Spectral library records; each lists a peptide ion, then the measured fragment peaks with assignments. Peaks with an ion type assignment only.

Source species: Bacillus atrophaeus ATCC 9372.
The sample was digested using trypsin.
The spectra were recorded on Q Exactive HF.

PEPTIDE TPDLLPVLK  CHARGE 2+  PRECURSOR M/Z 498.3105
mz:70.07 int:0.93 immonium P / mz:72.08 int:0.69 immonium V / mz:74.06 int:0.23 a1 / mz:84.08 int:0.27 immonium K-NH3
mz:86.10 int:1.00 immonium L/I / mz:129.10 int:0.43 y1-H2O / mz:130.09 int:0.31 y1-NH3 / mz:147.11 int:0.42 y1
mz:169.13 int:0.07 int PV-CO / mz:171.11 int:0.33 a2 / mz:185.09 int:0.11 int PD-CO / mz:197.13 int:0.09 int PV
mz:199.11 int:0.20 b2 / mz:201.12 int:0.07 int DL-CO / mz:211.14 int:0.06 int LP / mz:213.09 int:0.28 int PD
mz:229.12 int:0.06 int DL / mz:260.20 int:0.33 y2 / mz:310.21 int:0.10 int LPV / mz:314.13 int:0.14 b3
mz:326.17 int:0.16 int PDL / mz:427.22 int:0.09 b4 / mz:439.26 int:0.09 int PDLL / mz:447.79 int:0.71 y8(2+)
mz:456.32 int:0.53 y4 / mz:540.31 int:0.06 b5 / mz:569.40 int:0.20 y5 / mz:682.49 int:0.23 y6
mz:797.51 int:0.48 y7
Certainty: high, 99%

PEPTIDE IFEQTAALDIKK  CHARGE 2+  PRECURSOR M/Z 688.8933
mz:101.07 int:0.16 immonium Q / mz:120.08 int:0.43 immonium F / mz:129.10 int:0.55 y1-H2O / mz:130.09 int:0.09 y1-NH3
mz:147.11 int:0.28 y1 / mz:233.16 int:1.00 a2 / mz:240.10 int:0.14 int EQ-H2O / mz:249.12 int:0.08 int FE-CO
mz:258.11 int:0.18 int EQ / mz:261.16 int:0.46 b2 / mz:275.21 int:0.20 y2 / mz:277.12 int:0.17 int FE
mz:371.19 int:0.08 int AALD / mz:388.29 int:0.14 y3 / mz:390.20 int:0.11 b3 / mz:405.17 int:0.09 int FEQ
mz:503.32 int:0.12 y4 / mz:549.81 int:0.20 y10-H2O(2+) / mz:558.82 int:0.09 y10(2+) / mz:616.41 int:0.15 y5
mz:632.35 int:0.13 y11(2+) / mz:679.88 int:0.08 prec-H2O(2+) / mz:758.47 int:0.36 y7 / mz:859.52 int:0.43 y8
mz:969.56 int:0.07 y9-H2O / mz:970.56 int:0.10 y9-NH3 / mz:987.58 int:0.17 y9 / mz:1099.61 int:0.09 y10-NH3
mz:1116.63 int:0.44 y10
Certainty: high, 99%

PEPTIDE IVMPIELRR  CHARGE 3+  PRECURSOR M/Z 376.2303
mz:86.10 int:1.00 immonium L/I / mz:104.05 int:0.77 immonium M / mz:112.09 int:0.06 immonium R-NH3 / mz:175.12 int:0.24 y1
mz:185.16 int:0.40 a2 / mz:213.16 int:0.10 b2 / mz:222.66 int:0.09 y3(2+) / mz:383.73 int:0.11 y6-NH3(2+)
mz:392.24 int:0.65 y6(2+) / mz:457.77 int:0.59 y7(2+) / mz:507.30 int:0.27 y8(2+) / mz:783.48 int:0.08 y6
Certainty: high, 99%

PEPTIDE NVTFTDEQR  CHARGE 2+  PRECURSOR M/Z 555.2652
mz:87.06 int:0.02 a1 / mz:88.04 int:0.08 immonium D / mz:120.08 int:0.04 immonium F / mz:175.12 int:0.06 y1
mz:186.12 int:1.00 a2 / mz:197.09 int:0.03 b2-NH3 / mz:201.12 int:0.02 int VT / mz:214.12 int:0.28 b2
mz:221.13 int:0.08 int TF-CO / mz:249.12 int:0.04 int TF / mz:286.15 int:0.02 y2-NH3 / mz:297.15 int:0.08 b3-H2O
mz:298.14 int:0.02 b3-NH3 / mz:303.18 int:0.14 y2 / mz:315.16 int:0.06 b3 / mz:389.18 int:0.01 y6-H2O(2+)
mz:414.21 int:0.01 y3-H2O / mz:432.22 int:0.14 y3 / mz:439.70 int:0.03 y7-H2O(2+) / mz:444.22 int:0.02 b4-H2O
mz:546.25 int:0.01 prec-H2O(2+) / mz:546.75 int:0.01 prec-NH3(2+) / mz:547.25 int:0.09 y4 / mz:630.28 int:0.01 y5-H2O
mz:631.26 int:0.01 y5-NH3 / mz:648.29 int:0.27 y5 / mz:777.35 int:0.01 y6-H2O / mz:795.36 int:0.28 y6
mz:878.39 int:0.04 y7-H2O / mz:879.38 int:0.02 y7-NH3 / mz:896.41 int:0.72 y7
Certainty: high, 99%